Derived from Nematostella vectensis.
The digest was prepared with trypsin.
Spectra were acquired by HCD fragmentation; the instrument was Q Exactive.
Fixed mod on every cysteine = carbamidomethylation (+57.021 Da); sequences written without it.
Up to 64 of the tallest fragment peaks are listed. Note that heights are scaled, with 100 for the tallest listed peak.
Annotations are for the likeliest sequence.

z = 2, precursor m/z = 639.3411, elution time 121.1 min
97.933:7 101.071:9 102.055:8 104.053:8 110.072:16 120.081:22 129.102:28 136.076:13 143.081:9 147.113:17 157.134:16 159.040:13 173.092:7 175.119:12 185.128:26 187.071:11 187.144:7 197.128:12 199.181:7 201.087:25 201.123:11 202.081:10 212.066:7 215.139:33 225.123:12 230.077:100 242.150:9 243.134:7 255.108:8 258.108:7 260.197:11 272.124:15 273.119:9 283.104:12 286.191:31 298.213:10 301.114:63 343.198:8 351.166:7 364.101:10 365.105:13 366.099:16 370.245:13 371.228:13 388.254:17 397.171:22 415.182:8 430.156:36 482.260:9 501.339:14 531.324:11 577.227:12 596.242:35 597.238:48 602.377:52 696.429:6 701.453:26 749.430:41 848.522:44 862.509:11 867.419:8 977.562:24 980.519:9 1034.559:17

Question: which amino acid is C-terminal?
The residue is lysine (K).

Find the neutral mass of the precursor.
First m/z − 1.00728, then × 2: 1276.668 Da.

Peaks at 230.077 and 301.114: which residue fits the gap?
Gap 71.037: alanine (A), residue mass 71.037.

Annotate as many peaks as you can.
147.113 (y_1) | 260.197 (y_2) | 388.254 (y_3) | 501.339 (y_4) | 701.453 (y_6) | 848.522 (y_7) | 977.562 (y_8) | 159.040 (b_1) | 230.077 (b_2) | 301.114 (b_3) | 430.156 (b_4) | 577.227 (b_5) | 129.102 (y_1-H2O) | 370.245 (y_3-H2O) | 371.228 (y_3-NH3) | 212.066 (b_2-H2O) | 283.104 (b_3-H2O) | 202.081 (a_2) | 273.119 (a_3) | 143.081 (int(AA)) | 173.092 (int(AE-CO)) | 187.144 (int(TI-CO)) | 197.128 (int(TI-H2O)) | 201.087 (int(AE)) | 201.123 (int(VT)) | 215.139 (int(TI)) | 242.150 (int(IQ)) | 272.124 (int(AAE)) | 343.198 (int(TIQ)) | 101.071 (imm Q) | 102.055 (imm E) | 120.081 (imm F)

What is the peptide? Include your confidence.
1. [+43.0058]-DAAEFVTIQLK | 90%

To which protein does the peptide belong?
Vitellogenin (NEMVEDRAFT_v1g205229, A7S177), residues 1115 to 1125.

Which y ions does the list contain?
y1, y2, y3, y4, y6, y7 and y8.

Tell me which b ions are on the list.
b1, b2, b3, b4 and b5.